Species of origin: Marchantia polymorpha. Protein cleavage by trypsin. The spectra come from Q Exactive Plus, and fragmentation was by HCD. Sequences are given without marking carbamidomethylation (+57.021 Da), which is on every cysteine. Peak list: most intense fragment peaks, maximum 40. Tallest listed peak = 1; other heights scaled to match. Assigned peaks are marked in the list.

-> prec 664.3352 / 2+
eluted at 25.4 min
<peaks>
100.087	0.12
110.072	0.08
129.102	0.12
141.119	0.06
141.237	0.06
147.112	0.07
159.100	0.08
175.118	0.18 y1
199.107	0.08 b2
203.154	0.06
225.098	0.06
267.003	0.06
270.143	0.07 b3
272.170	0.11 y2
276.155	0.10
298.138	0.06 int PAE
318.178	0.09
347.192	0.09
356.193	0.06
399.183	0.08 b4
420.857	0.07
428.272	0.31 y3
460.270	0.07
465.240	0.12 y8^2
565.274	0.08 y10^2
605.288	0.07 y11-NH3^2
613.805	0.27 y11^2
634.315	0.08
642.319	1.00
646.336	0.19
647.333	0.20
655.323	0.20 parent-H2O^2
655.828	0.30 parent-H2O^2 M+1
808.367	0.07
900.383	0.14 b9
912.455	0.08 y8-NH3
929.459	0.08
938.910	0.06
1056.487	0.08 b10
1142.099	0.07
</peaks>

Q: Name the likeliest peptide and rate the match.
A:
- TPAESGELDRPR: very high

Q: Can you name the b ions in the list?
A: b2, b3, b4, b9 and b10.

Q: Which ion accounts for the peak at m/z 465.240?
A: The signal at m/z 465.240 corresponds to y8^2, namely the last 8 residues (SGELDRPR), charge 2+.